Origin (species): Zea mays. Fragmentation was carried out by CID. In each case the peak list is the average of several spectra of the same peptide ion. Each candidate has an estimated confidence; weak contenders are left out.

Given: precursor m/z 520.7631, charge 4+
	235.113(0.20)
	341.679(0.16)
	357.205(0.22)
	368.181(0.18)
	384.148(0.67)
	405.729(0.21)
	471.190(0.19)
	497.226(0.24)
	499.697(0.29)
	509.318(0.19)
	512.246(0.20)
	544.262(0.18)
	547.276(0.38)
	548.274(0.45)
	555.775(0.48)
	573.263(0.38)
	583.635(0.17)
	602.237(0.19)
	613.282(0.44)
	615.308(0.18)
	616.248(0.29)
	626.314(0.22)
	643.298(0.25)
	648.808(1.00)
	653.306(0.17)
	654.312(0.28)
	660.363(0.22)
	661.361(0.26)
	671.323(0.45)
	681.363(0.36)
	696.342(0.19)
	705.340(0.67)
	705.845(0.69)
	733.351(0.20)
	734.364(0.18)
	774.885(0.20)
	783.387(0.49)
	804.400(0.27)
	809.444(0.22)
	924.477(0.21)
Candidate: EGQSIGVIADGEDKN[+0.9840]GKPHK, probability 90%
Mods: deamidation on N15; Molecular formula: C87H142N26O33; Calculated mass: 2079.0233 Da
Peaks accounted for:
	235.113(0.20) (internal PH)
	341.679(0.16) (unassigned)
	357.205(0.22) (internal SIGV)
	368.181(0.18) (unassigned)
	384.148(0.67) (b4-18)
	405.729(0.21) (unassigned)
	471.190(0.19) (unassigned)
	497.226(0.24) (b5-18)
	499.697(0.29) (unassigned)
	509.318(0.19) (y4)
	512.246(0.20) (unassigned)
	544.262(0.18) (unassigned)
	547.276(0.38) (y10-17^2)
	548.274(0.45) (unassigned)
	555.775(0.48) (y10^2)
	573.263(0.38) (unassigned)
	583.635(0.17) (unassigned)
	602.237(0.19) (unassigned)
	613.282(0.44) (y11^2)
	615.308(0.18) (unassigned)
	616.248(0.29) (unassigned)
	626.314(0.22) (unassigned)
	643.298(0.25) (unassigned)
	648.808(1.00) (y12^2)
	653.306(0.17) (b7-18)
	654.312(0.28) (b7-17)
	660.363(0.22) (unassigned)
	661.361(0.26) (unassigned)
	671.323(0.45) (b7)
	681.363(0.36) (y6)
	696.342(0.19) (y13-18^2)
	705.340(0.67) (y13^2)
	705.845(0.69) (y13^2 isotope)
	733.351(0.20) (unassigned)
	734.364(0.18) (unassigned)
	774.885(0.20) (y15-17^2)
	783.387(0.49) (y15^2)
	804.400(0.27) (unassigned)
	809.444(0.22) (y7)
	924.477(0.21) (y8)